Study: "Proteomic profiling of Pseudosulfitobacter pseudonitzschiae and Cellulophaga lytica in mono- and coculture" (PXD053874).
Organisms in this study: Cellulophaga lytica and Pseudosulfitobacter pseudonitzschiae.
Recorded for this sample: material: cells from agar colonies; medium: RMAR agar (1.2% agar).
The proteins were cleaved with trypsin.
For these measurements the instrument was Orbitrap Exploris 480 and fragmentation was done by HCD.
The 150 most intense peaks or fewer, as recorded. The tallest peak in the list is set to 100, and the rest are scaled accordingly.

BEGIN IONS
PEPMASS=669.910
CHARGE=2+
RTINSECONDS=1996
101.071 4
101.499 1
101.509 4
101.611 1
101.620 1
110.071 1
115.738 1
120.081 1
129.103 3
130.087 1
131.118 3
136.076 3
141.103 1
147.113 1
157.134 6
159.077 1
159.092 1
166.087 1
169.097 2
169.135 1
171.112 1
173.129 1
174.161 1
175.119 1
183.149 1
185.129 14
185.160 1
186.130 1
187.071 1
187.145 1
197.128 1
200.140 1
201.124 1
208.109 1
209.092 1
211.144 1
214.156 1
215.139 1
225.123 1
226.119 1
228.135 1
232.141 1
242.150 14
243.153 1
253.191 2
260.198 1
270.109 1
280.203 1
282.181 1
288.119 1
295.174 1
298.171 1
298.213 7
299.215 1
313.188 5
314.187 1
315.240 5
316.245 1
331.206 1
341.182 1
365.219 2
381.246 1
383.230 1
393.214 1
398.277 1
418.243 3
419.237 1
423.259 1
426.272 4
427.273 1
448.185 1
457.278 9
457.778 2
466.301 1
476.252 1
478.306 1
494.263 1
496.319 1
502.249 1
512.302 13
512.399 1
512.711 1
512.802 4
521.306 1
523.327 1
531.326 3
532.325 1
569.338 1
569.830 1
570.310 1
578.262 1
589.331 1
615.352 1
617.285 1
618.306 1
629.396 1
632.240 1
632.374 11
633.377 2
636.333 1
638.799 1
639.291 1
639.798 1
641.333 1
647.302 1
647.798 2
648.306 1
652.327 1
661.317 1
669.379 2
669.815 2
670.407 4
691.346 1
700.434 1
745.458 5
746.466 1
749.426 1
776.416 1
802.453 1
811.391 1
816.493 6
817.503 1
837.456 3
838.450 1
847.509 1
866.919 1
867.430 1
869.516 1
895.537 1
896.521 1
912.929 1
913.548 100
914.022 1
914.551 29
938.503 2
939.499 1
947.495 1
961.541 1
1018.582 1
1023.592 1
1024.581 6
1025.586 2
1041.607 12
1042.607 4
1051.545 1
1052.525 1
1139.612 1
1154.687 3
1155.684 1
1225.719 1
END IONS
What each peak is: y1 +R = 175.119, y2 +G = 232.141, y3 +V = 331.206, y4 +S = 418.243, y5 +L = 531.326, y6 +T = 632.374, y7 +I = 745.458, y8 +A = 816.493, y9 +P = 913.548, y9++ = 457.278, y10 +Q = 1041.607, y10++ = 521.306, y11 +I = 1154.687, y12 +A = 1225.719, b2 +LA = 185.129, b3 +I = 298.213, b4 +Q = 426.272, b5 +P = 523.327, y6-NH3 = 615.352, y9-H2O = 895.537, y9-NH3 = 896.521, y10-H2O = 1023.592, y10-NH3 = 1024.581, y10-H2O++ = 512.302, y11-NH3++ = 569.338, b3-H2O = 280.203, a2 = 157.134, a4 = 398.277, int. PA-CO = 141.103, int. PA = 169.097, int. LS-CO = 173.129, int. IT-CO = 187.145, int. IT-H2O = 197.128, int. LS = 201.124, int. IQ-CO = 214.156, int. IT = 215.139, int. QP = 226.119, int. IQ = 242.150, int. PAI = 282.181, int. AIQ = 313.188, int. PAIT = 383.230, Q immonium = 101.071, b2 iso1 = 186.130, int. IQ iso1 = 243.153, b3 iso1 = 299.215, b4 iso1 = 427.273, y9++ iso1 = 457.778, y10-H2O++ iso1 = 512.802, y5 iso1 = 532.325, y6 iso1 = 633.377, y7 iso1 = 746.466, y8 iso1 = 817.503, y9 iso1 = 914.551, y10-NH3 iso1 = 1025.586, y10 iso1 = 1042.607, y11 iso1 = 1155.684
Peptide call: LAIQPAITLSVGR
Chance of being right: 99%
Theoretical neutral mass: 1337.8031 Da
Matched intensity: 78%
From protein: Putative membrane protein (Celly_3118, F0RDY0)